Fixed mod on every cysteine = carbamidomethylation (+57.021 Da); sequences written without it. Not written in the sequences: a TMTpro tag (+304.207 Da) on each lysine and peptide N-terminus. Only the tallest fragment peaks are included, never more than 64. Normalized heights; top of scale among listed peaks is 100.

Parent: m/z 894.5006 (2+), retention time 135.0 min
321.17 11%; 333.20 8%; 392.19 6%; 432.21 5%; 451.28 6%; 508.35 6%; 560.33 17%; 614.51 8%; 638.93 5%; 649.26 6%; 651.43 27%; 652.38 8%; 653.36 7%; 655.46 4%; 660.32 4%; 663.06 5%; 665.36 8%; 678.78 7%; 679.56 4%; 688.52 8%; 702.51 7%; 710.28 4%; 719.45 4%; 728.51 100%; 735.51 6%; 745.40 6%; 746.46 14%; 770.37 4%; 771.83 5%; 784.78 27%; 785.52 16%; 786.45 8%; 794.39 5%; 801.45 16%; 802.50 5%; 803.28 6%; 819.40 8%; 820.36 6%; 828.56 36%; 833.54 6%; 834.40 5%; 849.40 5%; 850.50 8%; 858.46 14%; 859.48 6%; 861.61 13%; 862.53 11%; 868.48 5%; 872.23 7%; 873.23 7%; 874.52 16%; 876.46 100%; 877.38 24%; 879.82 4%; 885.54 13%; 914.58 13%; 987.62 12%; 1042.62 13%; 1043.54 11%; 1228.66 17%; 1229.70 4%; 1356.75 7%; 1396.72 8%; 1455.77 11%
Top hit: SPAQILQWQVLSN
Match confidence: confident
Could also be: none found
Modified residues: only the fixed ones
Calculated monoisotopic mass: 1786.9902 Da
Cleavages seen: 7 of 12
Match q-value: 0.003
From protein: Kappa-casein (CSN3, P02668)
Species: Bos taurus
Precursor neutral mass: 1786.987 Da
Peptide ends: one end was not made by the enzyme
Order not fixed by the main ion series: P2-Q4, W8-Q9, L11-N13
Fragment annotation: 333.20 [y3]; 392.19 [b1]; 432.21 [y4]; 560.33 [y5 or b3]; 660.32 [a4]; 688.52 [b4]; 746.46 [y6]; 801.45 [b5]; 802.50 [b5 iso1]; 874.52 [y7]; 885.54 [p-H2O^2]; 914.58 [b6]; 987.62 [y8]; 1042.62 [b7]; 1043.54 [b7 iso1]; 1228.66 [y10 or b8]; 1356.75 [b9]; 1396.72 [y12]; 1455.77 [b10]

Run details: Organism(s): Homo sapiens. Recorded for this sample: strain: HEK293; material: streptavidin pulldown of cell lysate; extract: biotinylated proteins (BASU proximity labelling, streptavidin enrichment); mixed conditions: ZIKV sfRNA-BoxB or control RNA motif, Zika virus or mock infection. The proteins were cleaved with trypsin. The spectra come from Q Exactive HF, and fragmentation was by CID. Fragment m/z values are accurate only to about 0.5.